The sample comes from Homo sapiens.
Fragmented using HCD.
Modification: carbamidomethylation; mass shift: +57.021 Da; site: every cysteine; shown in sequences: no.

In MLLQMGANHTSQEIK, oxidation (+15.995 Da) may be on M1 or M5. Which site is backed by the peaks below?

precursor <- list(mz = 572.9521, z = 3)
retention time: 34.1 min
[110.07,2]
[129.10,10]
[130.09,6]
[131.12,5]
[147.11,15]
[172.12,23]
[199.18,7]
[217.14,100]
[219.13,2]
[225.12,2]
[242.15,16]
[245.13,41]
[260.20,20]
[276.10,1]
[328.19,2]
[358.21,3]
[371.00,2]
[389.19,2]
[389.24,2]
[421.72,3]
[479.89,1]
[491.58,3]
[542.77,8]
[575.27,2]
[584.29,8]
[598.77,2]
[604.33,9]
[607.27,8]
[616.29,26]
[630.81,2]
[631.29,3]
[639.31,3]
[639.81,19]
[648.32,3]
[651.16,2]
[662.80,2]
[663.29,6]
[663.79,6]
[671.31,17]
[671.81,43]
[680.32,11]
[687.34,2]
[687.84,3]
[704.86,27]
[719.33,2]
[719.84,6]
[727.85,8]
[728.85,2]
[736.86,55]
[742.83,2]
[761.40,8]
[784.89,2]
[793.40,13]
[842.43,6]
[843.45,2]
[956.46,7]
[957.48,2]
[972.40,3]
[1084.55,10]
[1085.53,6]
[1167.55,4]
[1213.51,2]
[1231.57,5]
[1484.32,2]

Ion(s) b2 at 245.13, y13(2+) at 736.86 and y14(2+) at 793.40: match for M5, no match for M1. The modification is located at M5, i.e. MLLQM[Oxidation]GANHTSQEIK.

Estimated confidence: 99%
Identified fragments:
110.07	H immonium
129.10	y1-H2O
130.09	y1-NH3
147.11	y1
217.14	a2
242.15	int. LQ
245.13	b2
260.20	y2
276.10	int. QM[Oxidation]
358.21	b3
389.19	int. LQM[Oxidation]
389.24	y3
421.72	y7(2+)
491.58	y13(3+)
542.77	y10(2+)
584.29	y11-CH4SO(2+)
604.33	y5
616.29	y11(2+)
648.32	y12-CH4SO(2+)
671.31	y12-H2O(2+)
671.81	y12-NH3(2+)
680.32	y12(2+)
704.86	y13-CH4SO(2+)
727.85	y13-H2O(2+)
736.86	y13(2+)
761.40	y14-CH4SO(2+)
784.89	y14-NH3(2+)
793.40	y14(2+)
842.43	y7
956.46	y8
1084.55	y10
1231.57	y11